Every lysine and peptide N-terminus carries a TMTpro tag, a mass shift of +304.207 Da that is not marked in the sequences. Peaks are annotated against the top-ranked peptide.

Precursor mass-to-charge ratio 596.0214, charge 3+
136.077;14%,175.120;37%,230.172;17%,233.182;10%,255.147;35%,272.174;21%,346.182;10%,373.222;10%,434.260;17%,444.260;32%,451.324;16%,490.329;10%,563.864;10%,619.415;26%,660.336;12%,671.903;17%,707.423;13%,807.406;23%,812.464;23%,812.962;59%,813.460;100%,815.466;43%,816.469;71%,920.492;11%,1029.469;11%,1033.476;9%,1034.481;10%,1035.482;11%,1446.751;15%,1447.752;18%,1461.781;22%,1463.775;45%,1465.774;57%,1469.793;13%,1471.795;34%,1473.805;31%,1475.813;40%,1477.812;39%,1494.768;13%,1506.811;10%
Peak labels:
175.120	y1
255.147	y2-NH3
272.174	y2
373.222	y3
434.260	b1
444.260	y4
490.329	b3^2
563.864	b4^2
660.336	y6
671.903	b6^2
707.423	b7^2
807.406	y7
920.492	y8
Peptide call: EKIFSEATPR (0.99)
Calculated monoisotopic mass: 1785.0282 Da | Error: +7.9 ppm | Matched intensity: 24% | Bond coverage: 8 of 9 | Source protein: NAD-dependent protein deacetylase sirtuin-2 (Sirt2, Q8VDQ8) | Residues: 211-220 | Organism: Mus musculus | Measured neutral mass: 1785.042 Da

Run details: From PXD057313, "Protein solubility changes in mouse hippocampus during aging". The biological material was derived from Mus musculus. Digestion was done with trypsin. Instrument: Orbitrap Exploris 480 (fragmentation by HCD).